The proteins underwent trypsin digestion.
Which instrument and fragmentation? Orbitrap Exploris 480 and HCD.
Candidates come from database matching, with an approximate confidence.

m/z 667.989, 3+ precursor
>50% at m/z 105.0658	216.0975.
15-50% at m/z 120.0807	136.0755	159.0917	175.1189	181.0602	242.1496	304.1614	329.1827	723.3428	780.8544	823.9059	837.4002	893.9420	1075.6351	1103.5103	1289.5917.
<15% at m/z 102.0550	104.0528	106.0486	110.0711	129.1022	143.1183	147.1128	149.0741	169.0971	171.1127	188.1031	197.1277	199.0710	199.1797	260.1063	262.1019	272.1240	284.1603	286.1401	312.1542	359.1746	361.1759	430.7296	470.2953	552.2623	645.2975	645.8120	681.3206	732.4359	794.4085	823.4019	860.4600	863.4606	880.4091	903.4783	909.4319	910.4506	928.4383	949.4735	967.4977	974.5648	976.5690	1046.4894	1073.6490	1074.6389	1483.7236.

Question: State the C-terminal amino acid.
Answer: R, arginine.

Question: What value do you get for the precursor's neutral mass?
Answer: 2000.945 Da, where the mass equals 3 times (m/z − 1.00728).

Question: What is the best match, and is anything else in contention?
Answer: SQLLDGVWGHDIYVDER (confidence 0.90)

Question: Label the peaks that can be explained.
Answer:
102.0550  imm E
110.0711  imm H
136.0755  imm Y
159.0917  imm W
175.1189  y1
188.1031  a2
199.0710  b2-NH3
216.0975  b2
242.1496  internal-QL
272.1240  internal-DGV
286.1401  internal-LDG
304.1614  y2
312.1542  b3-NH3
329.1827  b3
552.2623  y9 2+
645.2975  y10 2+
681.3206  y5
723.3428  y12 2+
780.8544  y13 2+
794.4085  y6
837.4002  y14 2+
893.9420  y15 2+
909.4319  y7
1046.4894  y8
1103.5103  y9
1289.5917  y10

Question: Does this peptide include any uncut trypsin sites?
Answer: No, none.

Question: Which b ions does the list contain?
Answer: b2 and b3.

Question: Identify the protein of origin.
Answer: Phosphate regulon transcriptional regulatory protein PhoB (phoB, Q1MLW2, Rhizobium johnstonii), residues 177 to 193 (shared; other genes: 2).